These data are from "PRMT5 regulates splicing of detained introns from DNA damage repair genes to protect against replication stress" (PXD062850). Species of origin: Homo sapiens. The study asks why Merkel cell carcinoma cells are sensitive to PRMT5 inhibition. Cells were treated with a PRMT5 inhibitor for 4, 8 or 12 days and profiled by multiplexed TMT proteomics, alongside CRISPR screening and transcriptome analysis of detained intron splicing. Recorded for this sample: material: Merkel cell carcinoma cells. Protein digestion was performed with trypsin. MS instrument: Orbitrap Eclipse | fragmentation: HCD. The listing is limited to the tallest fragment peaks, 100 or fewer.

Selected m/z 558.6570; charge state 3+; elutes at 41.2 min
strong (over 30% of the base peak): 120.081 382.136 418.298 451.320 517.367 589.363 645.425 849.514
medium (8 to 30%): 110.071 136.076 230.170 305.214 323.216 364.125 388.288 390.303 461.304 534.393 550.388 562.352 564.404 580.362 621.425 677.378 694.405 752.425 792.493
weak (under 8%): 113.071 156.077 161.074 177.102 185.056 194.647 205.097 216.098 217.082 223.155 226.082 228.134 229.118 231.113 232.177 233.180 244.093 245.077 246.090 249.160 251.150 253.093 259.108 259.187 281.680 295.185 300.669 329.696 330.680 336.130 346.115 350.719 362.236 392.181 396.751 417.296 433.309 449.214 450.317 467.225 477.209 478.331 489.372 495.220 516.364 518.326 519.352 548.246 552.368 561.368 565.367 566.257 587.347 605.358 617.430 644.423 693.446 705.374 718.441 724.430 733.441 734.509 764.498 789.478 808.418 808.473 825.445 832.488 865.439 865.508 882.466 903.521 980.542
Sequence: [TMTpro]-IVQFGMNEK[TMTpro] (high)
Modified residues: a TMTpro tag on the N-terminus and a TMTpro tag on K9 | Calculated mass: 1672.9468 Da | Precursor mass error: +1.4 ppm | Matched intensity: 56% | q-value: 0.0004 | Neutral mass: 1672.949 Da | Termini: one end was not made by the enzyme
Fragment annotation:
120.081  imm F
177.102  int(FG-CO)
205.097  int(FG)
216.098  int(NE-CO)
226.082  int(NE-H2O)
228.134  int(VQ)
244.093  int(NE)
246.090  int(MN)
281.680  y2-H2O++
305.214  tag ion
390.303  a1+
418.298  b1+
433.309  y1-H2O+
451.320  y1+
489.372  a2+
517.367  b2+
562.352  y2-H2O+
580.362  y2+
617.430  a3+
645.425  b3+
677.378  y3-NH3+
694.405  y3+
764.498  a4+
792.493  b4+
808.418  y4-NH3+
825.445  y4+
832.488  b5-NH3+
849.514  b5+
865.439  y5-NH3+
882.466  y5+